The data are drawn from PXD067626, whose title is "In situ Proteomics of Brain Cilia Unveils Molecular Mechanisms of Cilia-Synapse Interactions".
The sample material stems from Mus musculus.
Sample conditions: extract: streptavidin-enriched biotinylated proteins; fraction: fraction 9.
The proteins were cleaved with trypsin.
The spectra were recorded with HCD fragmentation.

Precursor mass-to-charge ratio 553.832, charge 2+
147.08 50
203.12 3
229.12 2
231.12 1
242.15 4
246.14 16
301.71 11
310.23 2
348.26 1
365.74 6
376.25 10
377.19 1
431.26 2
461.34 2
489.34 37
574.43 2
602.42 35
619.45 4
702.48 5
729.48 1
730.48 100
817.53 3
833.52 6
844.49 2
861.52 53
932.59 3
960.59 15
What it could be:
- [TMTpro]-ALLQMVQ, probability 99%
Modified residues: a TMTpro tag on the N-terminus; Bond coverage: 6 of 6; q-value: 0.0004; Neutral mass: 1105.649 Da
Peaks accounted for:
147.08 50 y1
203.12 3 internal-MV-CO
229.12 2 y2-NH3
231.12 1 internal-MV
242.15 4 internal-LQ
246.14 16 y2
301.71 11 ?
310.23 2 ?
348.26 1 a1
365.74 6 ?
376.25 10 b1
377.19 1 y3
431.26 2 ?
461.34 2 a2
489.34 37 b2
574.43 2 a3
602.42 35 b3
619.45 4 ?
702.48 5 a4
729.48 1 ?
730.48 100 b4
817.53 3 ?
833.52 6 a5
844.49 2 b5-NH3
861.52 53 b5
932.59 3 a6
960.59 15 b6